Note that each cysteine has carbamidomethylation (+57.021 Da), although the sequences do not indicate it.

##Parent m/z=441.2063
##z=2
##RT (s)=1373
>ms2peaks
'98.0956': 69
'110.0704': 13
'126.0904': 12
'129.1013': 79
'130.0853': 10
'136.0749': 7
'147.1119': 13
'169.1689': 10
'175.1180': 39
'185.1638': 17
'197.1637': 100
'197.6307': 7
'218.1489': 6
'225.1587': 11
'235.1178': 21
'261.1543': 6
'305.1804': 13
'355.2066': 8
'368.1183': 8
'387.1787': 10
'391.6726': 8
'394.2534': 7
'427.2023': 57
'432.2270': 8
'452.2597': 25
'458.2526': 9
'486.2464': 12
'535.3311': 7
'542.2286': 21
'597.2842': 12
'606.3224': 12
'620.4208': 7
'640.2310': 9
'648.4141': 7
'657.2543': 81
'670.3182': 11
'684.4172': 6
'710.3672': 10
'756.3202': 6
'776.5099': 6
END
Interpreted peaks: [(175.1180, "y1 +R"), (427.2023, "y3 +HD"), (542.2286, "y4 +D"), (657.2543, "y5 +D"), (756.3202, "y6 +V"), (126.0904, "b1 +[+26.0157]-V"), (225.1587, "b2 +V"), (640.2310, "y5-NH3"), (98.0956, "a1"), (197.1637, "a2"), (368.1183, "DDH internal"), (110.0704, "immonium H")]
Leading candidate: [+26.0157]-VVDDHDR - 80%
Precursor neutral mass: 880.398 Da

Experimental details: Species: Flavobacterium johnsoniae UW101. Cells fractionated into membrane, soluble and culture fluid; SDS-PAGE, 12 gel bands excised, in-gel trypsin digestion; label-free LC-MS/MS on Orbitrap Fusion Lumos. Sample details: strain: UW101; material: soluble fraction; extract: SDS-PAGE gel bands, trypsin digest. Protease: trypsin. Acquisition was done on Orbitrap Fusion Lumos.